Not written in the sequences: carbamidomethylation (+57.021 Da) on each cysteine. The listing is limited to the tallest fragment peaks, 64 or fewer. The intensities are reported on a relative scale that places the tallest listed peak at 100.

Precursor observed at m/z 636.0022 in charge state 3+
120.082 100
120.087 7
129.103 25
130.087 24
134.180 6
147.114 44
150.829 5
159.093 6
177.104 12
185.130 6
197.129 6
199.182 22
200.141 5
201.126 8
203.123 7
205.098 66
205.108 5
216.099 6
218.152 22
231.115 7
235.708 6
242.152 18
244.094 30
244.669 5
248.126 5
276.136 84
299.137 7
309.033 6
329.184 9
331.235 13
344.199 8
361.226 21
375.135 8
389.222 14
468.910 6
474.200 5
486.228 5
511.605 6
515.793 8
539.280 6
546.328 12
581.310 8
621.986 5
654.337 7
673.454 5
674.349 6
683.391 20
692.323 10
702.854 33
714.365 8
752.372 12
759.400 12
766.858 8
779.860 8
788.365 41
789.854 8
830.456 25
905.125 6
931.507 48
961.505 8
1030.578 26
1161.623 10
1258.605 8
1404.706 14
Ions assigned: 147.114 -> y1; 218.152 -> y2; 331.235 -> y3; 546.328 -> y5; 683.391 -> y6; 830.456 -> y7; 931.507 -> y8; 1030.578 -> y9; 515.793 -> y9²⁺; 1161.623 -> y10; 581.310 -> y10²⁺; 674.349 -> y12²⁺; 1404.706 -> y13; 702.854 -> y13²⁺; 759.400 -> y14²⁺; 205.098 -> b2; 276.136 -> b3; 389.222 -> b4; 129.103 -> y1-H2O; 130.087 -> y1-NH3; 200.141 -> y2-H2O; 201.126 -> y2-NH3; 177.104 -> a2; 361.226 -> a4; 185.130 -> int AL; 216.099 -> int SQ; 242.152 -> int QL; 244.094 -> int GGE; 329.184 -> int SQL; 375.135 -> int GGEM; 120.082 -> imm(F)
Proposed peptide: FGALLGGEMVTFHSQLAK
How sure: firm
Formula: C87H136N22O24S | Calculated mass: 1904.9819 Da | Mass error: +1.5 ppm | Cleavages seen: 14 of 17 | Source protein: Dynein heavy chain, cytoplasmic (LOC113503403, A0A7E5WLB6) | Position in protein: 1124-1141 | Species: Trichoplusia ni | Residues whose order the peaks leave open: F1-G2, G7-E8, S14-Q15

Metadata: The sample originates from Trichoplusia ni. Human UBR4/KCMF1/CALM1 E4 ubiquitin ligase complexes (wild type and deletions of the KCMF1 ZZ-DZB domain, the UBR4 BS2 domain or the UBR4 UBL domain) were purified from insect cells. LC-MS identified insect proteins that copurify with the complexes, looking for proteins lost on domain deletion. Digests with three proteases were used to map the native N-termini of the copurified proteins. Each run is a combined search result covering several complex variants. The sample: strain: High Five cells; material: purified recombinant human UBR4/KCMF1/CALM1 complex with copurified insect proteins; extract: HisTrap affinity and size-exclusion purification. Proteins were proteolysed with trypsin. Peptides were fragmented with HCD and the spectra were recorded on Orbitrap Exploris 480.